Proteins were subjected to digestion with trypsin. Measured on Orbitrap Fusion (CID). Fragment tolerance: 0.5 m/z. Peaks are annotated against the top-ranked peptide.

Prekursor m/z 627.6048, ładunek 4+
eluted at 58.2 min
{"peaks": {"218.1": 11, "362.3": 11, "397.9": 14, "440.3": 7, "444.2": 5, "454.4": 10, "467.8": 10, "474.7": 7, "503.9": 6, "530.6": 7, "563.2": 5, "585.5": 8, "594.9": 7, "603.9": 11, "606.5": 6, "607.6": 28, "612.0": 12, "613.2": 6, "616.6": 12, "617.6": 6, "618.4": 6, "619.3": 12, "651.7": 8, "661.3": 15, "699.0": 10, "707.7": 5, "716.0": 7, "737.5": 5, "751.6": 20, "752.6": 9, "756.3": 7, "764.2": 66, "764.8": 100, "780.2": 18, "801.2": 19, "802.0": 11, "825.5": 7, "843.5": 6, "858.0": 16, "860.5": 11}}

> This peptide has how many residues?
24 residues.

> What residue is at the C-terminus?
K (lysine).

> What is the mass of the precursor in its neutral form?
2506.390 Da, where the mass equals 4 times (m/z − 1.00728).

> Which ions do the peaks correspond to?
218.1 (y2+) | 362.3 (b7++) | 397.9 (b8++) | 454.4 (b9++) | 503.9 (b10++) | 603.9 (b12++) | 616.6 (b18+++) | 651.7 (y12++ or b13-H2O++) | 661.3 (y6+) | 699.0 (y20+++) | 751.6 (y14++) | 764.2 (b22+++) | 801.2 (y15++) | 843.5 (y8-NH3+) | 858.0 (y16++) | 860.5 (y8+)

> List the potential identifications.
  GIDKATHAIVAELKSLAKPC[Carbamidomethyl]ADAK 99%

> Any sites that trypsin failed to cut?
2 (after K4 and K14).